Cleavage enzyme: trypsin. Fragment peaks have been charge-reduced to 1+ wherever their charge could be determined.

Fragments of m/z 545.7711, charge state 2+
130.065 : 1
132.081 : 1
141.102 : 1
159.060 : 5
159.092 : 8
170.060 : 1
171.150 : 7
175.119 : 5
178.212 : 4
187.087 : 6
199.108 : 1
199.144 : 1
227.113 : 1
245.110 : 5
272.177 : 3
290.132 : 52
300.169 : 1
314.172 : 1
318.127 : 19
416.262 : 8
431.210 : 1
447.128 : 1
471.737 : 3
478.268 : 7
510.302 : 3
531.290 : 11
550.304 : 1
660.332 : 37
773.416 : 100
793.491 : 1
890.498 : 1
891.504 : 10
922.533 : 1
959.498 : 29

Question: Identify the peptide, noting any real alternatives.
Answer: {"MWLEDQLR": 0.99}

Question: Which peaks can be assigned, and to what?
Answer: immonium W (159.092), y1 (175.119), internal WL-CO (272.177), a2 (290.132), internal WL (300.169), b2 (318.127), y3 (416.262), b3 (431.210), y7-NH3++ (471.737), y4 (531.290), y5 (660.332), y6 (773.416), y7 (959.498)

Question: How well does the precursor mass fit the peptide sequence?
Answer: Calculated m/z 545.7711 implies an error of -0.1 ppm.

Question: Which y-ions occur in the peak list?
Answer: y1, y3, y4, y5, y6 and y7.

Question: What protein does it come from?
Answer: LOW QUALITY PROTEIN: uncharacterized protein LOC126911843 (LOC126911843, A0A9R0F2H8, Spodoptera frugiperda), residues 910 to 917; it is shared, with other genes numbering 4.

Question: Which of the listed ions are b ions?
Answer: b2 and b3.